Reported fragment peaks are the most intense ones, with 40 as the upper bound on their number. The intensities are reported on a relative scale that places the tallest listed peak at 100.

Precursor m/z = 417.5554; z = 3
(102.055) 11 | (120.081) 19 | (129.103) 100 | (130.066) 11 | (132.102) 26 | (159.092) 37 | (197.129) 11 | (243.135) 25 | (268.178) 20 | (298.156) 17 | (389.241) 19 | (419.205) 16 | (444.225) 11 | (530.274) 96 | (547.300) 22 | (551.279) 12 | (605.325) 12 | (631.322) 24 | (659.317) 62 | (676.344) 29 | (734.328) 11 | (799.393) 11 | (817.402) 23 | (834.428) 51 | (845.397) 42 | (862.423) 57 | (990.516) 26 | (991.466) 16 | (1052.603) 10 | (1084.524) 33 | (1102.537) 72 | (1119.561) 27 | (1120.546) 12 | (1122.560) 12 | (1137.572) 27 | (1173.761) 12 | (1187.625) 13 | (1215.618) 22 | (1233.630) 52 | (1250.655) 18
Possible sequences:
1. KRFDEWKEL	very high
Elemental formula: C58H87N15O16
Calculated monoisotopic mass: 1249.6455 Da
Precursor error: -0.9 ppm
Explained intensity: 63%
Backbone bonds with an ion: 6 of 8
From protein: mRNA export factor GLE1 (GLE1, Q53GS7)
Location: 170-178
Measured neutral mass: 1249.644 Da
Peak identities:
  102.06 immonium E
  120.08 immonium F
  132.10 y1
  159.09 immonium W
  243.14 y2-H2O
  268.18 b2-NH3
  389.24 y3
  419.21 internal RFD
  444.23 internal EWK
  530.27 b4-NH3
  547.30 b4
  551.28 b8-H2O^2
  659.32 b5-NH3
  676.34 b5
  834.43 a6
  845.40 b6-NH3
  862.42 b6
  990.52 b7
  1102.54 b8-NH3
  1119.56 b8
  1122.56 y8
  1250.66 prec

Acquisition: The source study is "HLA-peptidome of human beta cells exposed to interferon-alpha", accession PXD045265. The sample originates from Homo sapiens. The peptides were analyzed without enzymatic digestion. Instrument = Q Exactive HF.